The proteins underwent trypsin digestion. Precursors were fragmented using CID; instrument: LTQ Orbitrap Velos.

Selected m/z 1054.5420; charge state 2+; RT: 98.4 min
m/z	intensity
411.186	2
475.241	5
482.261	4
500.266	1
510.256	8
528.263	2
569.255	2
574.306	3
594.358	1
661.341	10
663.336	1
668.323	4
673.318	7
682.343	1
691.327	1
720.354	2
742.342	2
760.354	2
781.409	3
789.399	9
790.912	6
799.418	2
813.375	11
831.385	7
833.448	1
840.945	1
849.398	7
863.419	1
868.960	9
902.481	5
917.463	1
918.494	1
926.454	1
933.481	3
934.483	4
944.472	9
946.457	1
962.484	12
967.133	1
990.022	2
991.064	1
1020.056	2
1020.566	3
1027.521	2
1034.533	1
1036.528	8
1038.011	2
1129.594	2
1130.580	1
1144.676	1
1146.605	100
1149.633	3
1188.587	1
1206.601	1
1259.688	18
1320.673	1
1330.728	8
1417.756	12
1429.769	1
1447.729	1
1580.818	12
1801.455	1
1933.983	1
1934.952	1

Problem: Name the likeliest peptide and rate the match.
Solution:
* ELEGVYSALPFLQSVYHR	very strong, 99%

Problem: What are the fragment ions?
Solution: 475.241 is y_3 | 574.306 is y_4 | 661.341 is y_5 | 789.399 is y_6 | 902.481 is y_7 | 1146.605 is y_9 | 1259.688 is y_10 | 1330.728 is y_11 | 1417.756 is y_12 | 1580.818 is y_13 | 790.912 is y_13^2 | 868.960 is y_15^2 | 933.481 is y_16^2 | 990.022 is y_17^2 | 528.263 is b_5 | 691.327 is b_6 | 849.398 is b_8 | 962.484 is b_9 | 1206.601 is b_11 | 1933.983 is b_17 | 411.186 is b_4-18 | 510.256 is b_5-18 | 673.318 is b_6-18 | 760.354 is b_7-18 | 831.385 is b_8-18 | 944.472 is b_9-18 | 1188.587 is b_11-18 | 663.336 is a_6 | 934.483 is a_9

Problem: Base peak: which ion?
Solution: The peak at m/z 1146.605 belongs to y_9, i.e. the last 9 residues (PFLQSVYHR), charge 1+.

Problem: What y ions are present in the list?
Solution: y3, y4, y5, y6, y7, y9, y10, y11, y12, y13, y15, y16 and y17.

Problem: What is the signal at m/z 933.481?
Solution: Peak at m/z 933.481, assigned y_16^2: the last 16 residues (EGVYSALPFLQSVYHR), charge 2+.

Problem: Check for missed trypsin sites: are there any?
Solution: Missed sites: 0.